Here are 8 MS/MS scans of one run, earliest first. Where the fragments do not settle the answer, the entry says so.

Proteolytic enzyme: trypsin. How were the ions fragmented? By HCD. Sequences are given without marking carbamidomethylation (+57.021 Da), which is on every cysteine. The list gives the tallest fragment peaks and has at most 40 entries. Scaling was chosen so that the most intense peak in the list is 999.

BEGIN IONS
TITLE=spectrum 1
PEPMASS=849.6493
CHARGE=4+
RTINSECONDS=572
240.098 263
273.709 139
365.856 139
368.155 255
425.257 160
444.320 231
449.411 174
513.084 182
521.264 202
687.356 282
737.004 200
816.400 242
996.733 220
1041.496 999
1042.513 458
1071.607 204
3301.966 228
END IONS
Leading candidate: unknown
Observed mass: 3394.568 Da

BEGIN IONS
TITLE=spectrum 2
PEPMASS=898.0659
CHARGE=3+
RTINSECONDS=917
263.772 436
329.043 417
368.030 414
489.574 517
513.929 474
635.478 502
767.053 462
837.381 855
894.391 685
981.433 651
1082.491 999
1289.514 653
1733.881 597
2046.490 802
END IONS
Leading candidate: GSSAGGAASGTTGASASATSATSGGSASSDASR picked at isotope +2
How sure: 60%
Lower-ranked matches: none
Observed mass: 2691.176 Da (M+2 peak)
Annotated peaks: 837.381 is y9 | 894.391 is y10 | 981.433 is y11 | 1082.491 is y12

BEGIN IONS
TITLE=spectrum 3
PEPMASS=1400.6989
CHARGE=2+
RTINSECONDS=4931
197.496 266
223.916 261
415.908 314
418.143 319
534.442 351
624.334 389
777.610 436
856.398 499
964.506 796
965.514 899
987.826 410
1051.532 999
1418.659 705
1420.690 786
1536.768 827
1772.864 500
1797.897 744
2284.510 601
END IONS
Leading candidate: VGAGIDDLDFFIGDEALSPAATNYTVK picked at isotope +1
How sure: 60%
Lower-ranked matches: none
Observed mass: 2799.383 Da (M+1 peak)
Annotated peaks: 624.334 is y5 | 856.398 is b9 | 964.506 is y9 | 965.514 is y9 M+1 | 1051.532 is y10 | 1536.768 is y15

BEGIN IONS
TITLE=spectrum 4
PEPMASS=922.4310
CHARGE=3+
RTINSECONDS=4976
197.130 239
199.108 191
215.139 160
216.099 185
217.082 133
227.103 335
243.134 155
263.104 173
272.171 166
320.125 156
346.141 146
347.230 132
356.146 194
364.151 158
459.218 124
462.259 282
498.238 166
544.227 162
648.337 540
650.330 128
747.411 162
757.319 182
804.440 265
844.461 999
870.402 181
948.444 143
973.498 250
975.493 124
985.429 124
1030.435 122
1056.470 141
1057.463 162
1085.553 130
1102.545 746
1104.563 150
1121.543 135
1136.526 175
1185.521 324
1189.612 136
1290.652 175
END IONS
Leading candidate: GPMQEVDLDAEFDTLEEPVWDTVK picked at isotope +2
How sure: 99%
Lower-ranked matches: none
Observed mass: 2764.271 Da (M+2 peak)
Annotated peaks: 197.130 is int(PV) | 199.108 is int(EP-CO) | 215.139 is int(TL) | 217.082 is int(DT) | 227.103 is int(EP) | 243.134 is int(LE) | 263.104 is int(FD) | 346.141 is int(FDT-H2O) | 347.230 is y3 | 356.146 is int(EEP) | 364.151 is int(FDT) | 462.259 is y4 | 498.238 is int(PVWD) | 648.337 is y5 | 650.330 is y11-NH3++ | 747.411 is y6 | 757.319 is b7 | 844.461 is y7 | 870.402 is b8 | 973.498 is y8 | 985.429 is b9 | 1056.470 is b10 | 1102.545 is y9 | 1185.521 is b11

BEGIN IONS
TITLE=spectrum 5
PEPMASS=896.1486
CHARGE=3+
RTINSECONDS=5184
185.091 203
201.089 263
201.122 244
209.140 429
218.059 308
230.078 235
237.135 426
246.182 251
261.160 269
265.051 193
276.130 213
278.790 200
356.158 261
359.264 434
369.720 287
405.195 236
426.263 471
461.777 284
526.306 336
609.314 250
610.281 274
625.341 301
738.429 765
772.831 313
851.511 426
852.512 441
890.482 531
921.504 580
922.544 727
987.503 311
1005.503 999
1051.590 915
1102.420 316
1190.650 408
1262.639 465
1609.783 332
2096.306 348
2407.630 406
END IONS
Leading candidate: HVLQFLLAELGTTGSIDGSNCLIVK picked at isotope +1
How sure: 90%
Lower-ranked matches: none
Observed mass: 2685.424 Da (M+1 peak)
Annotated peaks: 201.089 is int(AE) | 201.122 is int(SI) | 209.140 is a2 | 237.135 is b2 | 246.182 is y2 | 261.160 is int(FL) | 359.264 is y3 | 369.720 is b6++ | 426.263 is b7++ | 461.777 is b8++ | 526.306 is b9++ | 625.341 is b5 | 738.429 is b6 | 851.511 is b7 | 852.512 is b7 M+1 | 890.482 is y8 | 922.544 is b8 | 987.503 is y9-H2O | 1005.503 is y9 | 1051.590 is b9 | 1262.639 is y12

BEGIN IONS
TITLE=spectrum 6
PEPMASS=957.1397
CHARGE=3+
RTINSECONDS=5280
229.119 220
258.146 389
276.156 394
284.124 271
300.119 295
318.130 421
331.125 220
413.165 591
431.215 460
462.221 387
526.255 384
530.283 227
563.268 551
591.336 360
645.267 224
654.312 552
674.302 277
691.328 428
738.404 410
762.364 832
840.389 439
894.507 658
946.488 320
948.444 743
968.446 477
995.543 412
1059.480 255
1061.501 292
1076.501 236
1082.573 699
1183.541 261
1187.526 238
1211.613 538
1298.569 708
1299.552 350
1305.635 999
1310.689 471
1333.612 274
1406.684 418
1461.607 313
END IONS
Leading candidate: VMTDEIFGPVVCITPFDTAEEVIER picked at isotope +2
How sure: 60%
Lower-ranked matches: none
Observed mass: 2868.397 Da (M+2 peak)
Annotated peaks: 946.488 is y8 | 1061.501 is y9 | 1305.635 is y11 | 1406.684 is y12

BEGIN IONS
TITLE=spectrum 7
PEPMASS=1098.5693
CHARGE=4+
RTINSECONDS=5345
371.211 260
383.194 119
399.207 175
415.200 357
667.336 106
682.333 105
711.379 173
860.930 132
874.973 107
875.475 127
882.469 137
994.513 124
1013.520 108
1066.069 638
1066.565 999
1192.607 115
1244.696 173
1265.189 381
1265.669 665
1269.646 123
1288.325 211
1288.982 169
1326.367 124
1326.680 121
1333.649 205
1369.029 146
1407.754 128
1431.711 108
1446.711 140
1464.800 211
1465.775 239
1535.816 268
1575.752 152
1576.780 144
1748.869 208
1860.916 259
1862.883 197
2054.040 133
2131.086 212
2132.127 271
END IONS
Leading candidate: WVEIGNSGMFRPEMLLPMGLPADVNVAGYGLSLERPTMIK picked at isotope +2
How sure: 55%
Lower-ranked matches: none
Observed mass: 4390.248 Da (M+2 peak)
Annotated peaks: 383.194 is int(PADV) | 399.207 is int(LPMG) | 415.200 is b3 | 682.333 is b6-NH3 | 874.973 is y16++ | 875.475 is y16++ M+1 | 994.513 is y37++++ | 1066.069 is y20++ | 1066.565 is y20++ M+1 | 1244.696 is y11 | 1333.649 is b37+++ | 1407.754 is y12 | 1464.800 is y13 | 1535.816 is y14 | 1860.916 is b16 | 2131.086 is y20

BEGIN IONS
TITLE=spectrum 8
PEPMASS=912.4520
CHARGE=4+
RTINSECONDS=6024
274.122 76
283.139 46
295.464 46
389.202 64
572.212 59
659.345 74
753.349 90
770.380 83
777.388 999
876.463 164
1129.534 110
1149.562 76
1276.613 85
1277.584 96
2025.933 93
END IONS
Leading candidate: AQSLNQQPDFFYAMQLLETTGICIVPGSGFGQK picked at isotope +1
How sure: 60%
Lower-ranked matches: none
Observed mass: 3645.779 Da (M+1 peak)
Annotated peaks: 274.122 is int(IC) | 389.202 is y8++ | 753.349 is b7-NH3 | 770.380 is b7 | 777.388 is y8 | 876.463 is y9 | 1129.534 is b10 | 1149.562 is y11 | 1276.613 is b11